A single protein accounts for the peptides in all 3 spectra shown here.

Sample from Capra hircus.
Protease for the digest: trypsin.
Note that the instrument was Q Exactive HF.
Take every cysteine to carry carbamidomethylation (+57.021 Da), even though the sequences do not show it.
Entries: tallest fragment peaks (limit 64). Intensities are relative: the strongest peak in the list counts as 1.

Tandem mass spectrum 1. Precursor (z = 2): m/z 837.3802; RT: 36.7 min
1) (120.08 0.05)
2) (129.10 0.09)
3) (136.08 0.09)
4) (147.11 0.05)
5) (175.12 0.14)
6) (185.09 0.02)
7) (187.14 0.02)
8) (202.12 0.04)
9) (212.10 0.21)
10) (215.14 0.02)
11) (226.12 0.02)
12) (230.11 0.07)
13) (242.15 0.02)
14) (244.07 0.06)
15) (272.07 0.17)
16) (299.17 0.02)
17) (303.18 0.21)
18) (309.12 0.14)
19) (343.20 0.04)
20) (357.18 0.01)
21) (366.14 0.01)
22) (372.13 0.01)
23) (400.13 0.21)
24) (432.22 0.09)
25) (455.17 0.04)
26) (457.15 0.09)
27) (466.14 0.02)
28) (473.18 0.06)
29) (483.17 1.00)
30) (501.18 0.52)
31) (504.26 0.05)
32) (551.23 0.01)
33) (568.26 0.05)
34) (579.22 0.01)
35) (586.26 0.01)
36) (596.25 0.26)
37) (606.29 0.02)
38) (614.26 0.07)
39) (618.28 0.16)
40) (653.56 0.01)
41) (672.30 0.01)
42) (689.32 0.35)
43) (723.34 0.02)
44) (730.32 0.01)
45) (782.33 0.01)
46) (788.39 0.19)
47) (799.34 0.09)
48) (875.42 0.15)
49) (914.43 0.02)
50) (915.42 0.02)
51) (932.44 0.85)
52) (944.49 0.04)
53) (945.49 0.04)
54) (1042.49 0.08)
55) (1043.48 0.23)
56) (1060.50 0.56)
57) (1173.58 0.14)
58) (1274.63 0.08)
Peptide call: (pyro)-QCQTLQGSVADAEQR [very strong]
Assignments:
1) (120.08 0.05) none
2) (129.10 0.09) none
3) (136.08 0.09) none
4) (147.11 0.05) none
5) (175.12 0.14) y(1)
6) (185.09 0.02) none
7) (187.14 0.02) internal TL-28
8) (202.12 0.04) internal QT-28
9) (212.10 0.21) internal QT-18
10) (215.14 0.02) internal TL
11) (226.12 0.02) none
12) (230.11 0.07) internal QT
13) (242.15 0.02) internal LQ
14) (244.07 0.06) a(2)
15) (272.07 0.17) b(2)
16) (299.17 0.02) internal LQG
17) (303.18 0.21) y(2)
18) (309.12 0.14) none
19) (343.20 0.04) internal QTL
20) (357.18 0.01) internal VADA
21) (366.14 0.01) none
22) (372.13 0.01) a(3)
23) (400.13 0.21) b(3)
24) (432.22 0.09) y(3)
25) (455.17 0.04) none
26) (457.15 0.09) none
27) (466.14 0.02) none
28) (473.18 0.06) a(4)
29) (483.17 1.00) b(4)-18
30) (501.18 0.52) b(4)
31) (504.26 0.05) none
32) (551.23 0.01) none
33) (568.26 0.05) none
34) (579.22 0.01) none
35) (586.26 0.01) a(5)
36) (596.25 0.26) b(5)-18
37) (606.29 0.02) none
38) (614.26 0.07) b(5)
39) (618.28 0.16) y(5)
40) (653.56 0.01) none
41) (672.30 0.01) y(6)-17
42) (689.32 0.35) y(6)
43) (723.34 0.02) none
44) (730.32 0.01) none
45) (782.33 0.01) none
46) (788.39 0.19) y(7)
47) (799.34 0.09) b(7)
48) (875.42 0.15) y(8)
49) (914.43 0.02) y(9)-18
50) (915.42 0.02) y(9)-17
51) (932.44 0.85) y(9)
52) (944.49 0.04) none
53) (945.49 0.04) none
54) (1042.49 0.08) y(10)-18
55) (1043.48 0.23) y(10)-17
56) (1060.50 0.56) y(10)
57) (1173.58 0.14) y(11)
58) (1274.63 0.08) y(12)

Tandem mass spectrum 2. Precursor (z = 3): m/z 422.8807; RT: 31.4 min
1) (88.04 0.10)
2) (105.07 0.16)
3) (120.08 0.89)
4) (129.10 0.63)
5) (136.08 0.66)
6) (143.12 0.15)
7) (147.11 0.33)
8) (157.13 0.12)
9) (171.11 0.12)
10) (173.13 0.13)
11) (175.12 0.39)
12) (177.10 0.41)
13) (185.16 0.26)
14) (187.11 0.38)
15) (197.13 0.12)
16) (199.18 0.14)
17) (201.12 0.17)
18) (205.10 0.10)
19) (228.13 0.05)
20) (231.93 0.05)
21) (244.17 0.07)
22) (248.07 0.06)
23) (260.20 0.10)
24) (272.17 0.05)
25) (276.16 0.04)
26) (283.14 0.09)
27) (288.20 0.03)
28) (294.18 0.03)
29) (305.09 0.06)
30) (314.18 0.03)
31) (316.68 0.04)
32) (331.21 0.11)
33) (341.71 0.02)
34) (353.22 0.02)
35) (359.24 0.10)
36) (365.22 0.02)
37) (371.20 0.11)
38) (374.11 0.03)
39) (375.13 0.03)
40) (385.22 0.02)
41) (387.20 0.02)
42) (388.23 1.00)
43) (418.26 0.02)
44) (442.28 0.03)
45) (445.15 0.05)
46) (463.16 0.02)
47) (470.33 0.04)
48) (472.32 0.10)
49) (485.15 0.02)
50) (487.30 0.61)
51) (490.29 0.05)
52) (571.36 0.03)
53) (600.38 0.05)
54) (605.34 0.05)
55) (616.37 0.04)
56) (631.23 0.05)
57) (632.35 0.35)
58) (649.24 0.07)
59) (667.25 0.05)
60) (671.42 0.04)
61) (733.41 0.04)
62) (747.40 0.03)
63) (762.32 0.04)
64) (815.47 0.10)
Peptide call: GFSCGSAIVGGVR [very strong]
Assignments:
1) (88.04 0.10) none
2) (105.07 0.16) none
3) (120.08 0.89) immonium F
4) (129.10 0.63) none
5) (136.08 0.66) none
6) (143.12 0.15) none
7) (147.11 0.33) none
8) (157.13 0.12) none
9) (171.11 0.12) none
10) (173.13 0.13) none
11) (175.12 0.39) y(1)
12) (177.10 0.41) a(2)
13) (185.16 0.26) none
14) (187.11 0.38) none
15) (197.13 0.12) none
16) (199.18 0.14) none
17) (201.12 0.17) none
18) (205.10 0.10) b(2)
19) (228.13 0.05) none
20) (231.93 0.05) none
21) (244.17 0.07) none
22) (248.07 0.06) internal SC
23) (260.20 0.10) none
24) (272.17 0.05) none
25) (276.16 0.04) none
26) (283.14 0.09) none
27) (288.20 0.03) none
28) (294.18 0.03) none
29) (305.09 0.06) internal SCG
30) (314.18 0.03) y(3)-17
31) (316.68 0.04) none
32) (331.21 0.11) y(3)
33) (341.71 0.02) none
34) (353.22 0.02) none
35) (359.24 0.10) none
36) (365.22 0.02) none
37) (371.20 0.11) y(4)-17
38) (374.11 0.03) none
39) (375.13 0.03) none
40) (385.22 0.02) none
41) (387.20 0.02) none
42) (388.23 1.00) y(4)
43) (418.26 0.02) none
44) (442.28 0.03) none
45) (445.15 0.05) none
46) (463.16 0.02) none
47) (470.33 0.04) none
48) (472.32 0.10) none
49) (485.15 0.02) none
50) (487.30 0.61) y(5)
51) (490.29 0.05) none
52) (571.36 0.03) none
53) (600.38 0.05) y(6)
54) (605.34 0.05) none
55) (616.37 0.04) none
56) (631.23 0.05) none
57) (632.35 0.35) none
58) (649.24 0.07) b(7)-18
59) (667.25 0.05) b(7)
60) (671.42 0.04) y(7)
61) (733.41 0.04) none
62) (747.40 0.03) none
63) (762.32 0.04) b(8)-18
64) (815.47 0.10) y(9)

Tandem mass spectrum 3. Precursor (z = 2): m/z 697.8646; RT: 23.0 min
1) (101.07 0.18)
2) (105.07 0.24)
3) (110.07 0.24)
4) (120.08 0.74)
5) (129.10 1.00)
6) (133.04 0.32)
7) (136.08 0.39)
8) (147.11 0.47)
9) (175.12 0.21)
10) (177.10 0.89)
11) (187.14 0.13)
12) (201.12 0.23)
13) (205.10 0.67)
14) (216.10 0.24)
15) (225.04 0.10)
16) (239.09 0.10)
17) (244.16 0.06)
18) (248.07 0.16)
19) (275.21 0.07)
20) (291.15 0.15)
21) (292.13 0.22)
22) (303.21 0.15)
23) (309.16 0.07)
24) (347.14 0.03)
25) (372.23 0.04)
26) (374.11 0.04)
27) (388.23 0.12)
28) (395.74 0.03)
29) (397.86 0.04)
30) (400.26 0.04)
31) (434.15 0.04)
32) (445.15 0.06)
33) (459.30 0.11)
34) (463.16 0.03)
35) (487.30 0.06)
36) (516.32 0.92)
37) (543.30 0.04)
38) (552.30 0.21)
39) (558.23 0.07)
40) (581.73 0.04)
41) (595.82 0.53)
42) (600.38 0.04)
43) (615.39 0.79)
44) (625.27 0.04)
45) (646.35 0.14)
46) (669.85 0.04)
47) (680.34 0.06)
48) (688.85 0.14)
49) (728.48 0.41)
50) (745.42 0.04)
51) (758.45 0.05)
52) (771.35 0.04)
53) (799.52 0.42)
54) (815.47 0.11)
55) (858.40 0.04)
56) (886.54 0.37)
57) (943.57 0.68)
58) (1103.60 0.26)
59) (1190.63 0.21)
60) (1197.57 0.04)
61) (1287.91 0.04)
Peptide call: GFSCGSAIVGGVRK [very strong]
Assignments:
1) (101.07 0.18) none
2) (105.07 0.24) none
3) (110.07 0.24) none
4) (120.08 0.74) immonium F
5) (129.10 1.00) y(1)-18
6) (133.04 0.32) immonium C(cam)
7) (136.08 0.39) none
8) (147.11 0.47) y(1)
9) (175.12 0.21) none
10) (177.10 0.89) a(2)
11) (187.14 0.13) none
12) (201.12 0.23) none
13) (205.10 0.67) b(2)
14) (216.10 0.24) internal GSA
15) (225.04 0.10) none
16) (239.09 0.10) none
17) (244.16 0.06) none
18) (248.07 0.16) internal SC
19) (275.21 0.07) none
20) (291.15 0.15) none
21) (292.13 0.22) b(3)
22) (303.21 0.15) y(2)
23) (309.16 0.07) none
24) (347.14 0.03) none
25) (372.23 0.04) none
26) (374.11 0.04) none
27) (388.23 0.12) none
28) (395.74 0.03) none
29) (397.86 0.04) none
30) (400.26 0.04) y(8)^2
31) (434.15 0.04) b(4)-18
32) (445.15 0.06) none
33) (459.30 0.11) y(4)
34) (463.16 0.03) none
35) (487.30 0.06) none
36) (516.32 0.92) y(5)
37) (543.30 0.04) y(11)-18^2
38) (552.30 0.21) y(11)^2
39) (558.23 0.07) none
40) (581.73 0.04) none
41) (595.82 0.53) y(12)^2
42) (600.38 0.04) none
43) (615.39 0.79) y(6)
44) (625.27 0.04) none
45) (646.35 0.14) none
46) (669.85 0.04) none
47) (680.34 0.06) none
48) (688.85 0.14) precursor-18^2
49) (728.48 0.41) y(7)
50) (745.42 0.04) none
51) (758.45 0.05) none
52) (771.35 0.04) none
53) (799.52 0.42) y(8)
54) (815.47 0.11) none
55) (858.40 0.04) none
56) (886.54 0.37) y(9)
57) (943.57 0.68) y(10)
58) (1103.60 0.26) y(11)
59) (1190.63 0.21) y(12)
60) (1197.57 0.04) none
61) (1287.91 0.04) none

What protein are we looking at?
Keratin 4 (KRT4, A0A452G800).

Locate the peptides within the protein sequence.
GFSCGSAIVGGVR (14-26), GFSCGSAIVGGVRK (14-27), QCQTLQGSVADAEQR (391-405).

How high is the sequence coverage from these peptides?
Of 555 residues, they cover 29 (5%).